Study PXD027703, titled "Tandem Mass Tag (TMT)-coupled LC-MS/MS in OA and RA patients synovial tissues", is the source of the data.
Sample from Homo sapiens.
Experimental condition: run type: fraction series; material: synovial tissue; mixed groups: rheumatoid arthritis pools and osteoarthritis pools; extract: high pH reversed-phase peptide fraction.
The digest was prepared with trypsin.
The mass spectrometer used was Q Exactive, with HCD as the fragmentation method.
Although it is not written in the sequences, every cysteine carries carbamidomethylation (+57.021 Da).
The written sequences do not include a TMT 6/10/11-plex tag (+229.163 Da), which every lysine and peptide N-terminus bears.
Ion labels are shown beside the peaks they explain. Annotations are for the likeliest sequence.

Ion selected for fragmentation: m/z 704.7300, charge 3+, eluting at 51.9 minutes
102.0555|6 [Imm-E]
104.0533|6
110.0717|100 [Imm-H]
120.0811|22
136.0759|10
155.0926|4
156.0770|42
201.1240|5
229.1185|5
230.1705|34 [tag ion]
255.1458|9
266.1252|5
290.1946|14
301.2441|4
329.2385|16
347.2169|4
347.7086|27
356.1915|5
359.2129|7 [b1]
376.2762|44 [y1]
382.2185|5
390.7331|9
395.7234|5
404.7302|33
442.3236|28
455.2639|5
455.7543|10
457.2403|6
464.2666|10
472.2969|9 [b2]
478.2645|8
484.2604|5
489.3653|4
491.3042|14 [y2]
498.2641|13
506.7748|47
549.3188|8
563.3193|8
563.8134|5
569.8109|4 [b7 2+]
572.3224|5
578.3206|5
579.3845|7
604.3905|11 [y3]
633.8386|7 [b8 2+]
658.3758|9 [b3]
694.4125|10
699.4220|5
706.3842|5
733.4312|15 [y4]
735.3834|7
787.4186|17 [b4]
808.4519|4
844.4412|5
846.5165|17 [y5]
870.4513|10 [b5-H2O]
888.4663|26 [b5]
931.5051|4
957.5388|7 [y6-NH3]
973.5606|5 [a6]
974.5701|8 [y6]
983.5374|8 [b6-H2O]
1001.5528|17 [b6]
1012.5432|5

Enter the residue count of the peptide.
13 residues long.

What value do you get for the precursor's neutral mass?
2111.168 Da, from (m/z − 1.00728) × 3.

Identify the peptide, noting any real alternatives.
ELWETLHQLEIDK 0.99

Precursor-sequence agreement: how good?
Against the calculated m/z of 704.7296, the error is +0.6 ppm.

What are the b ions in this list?
b1, b2, b3, b4, b5, b6, b7 and b8.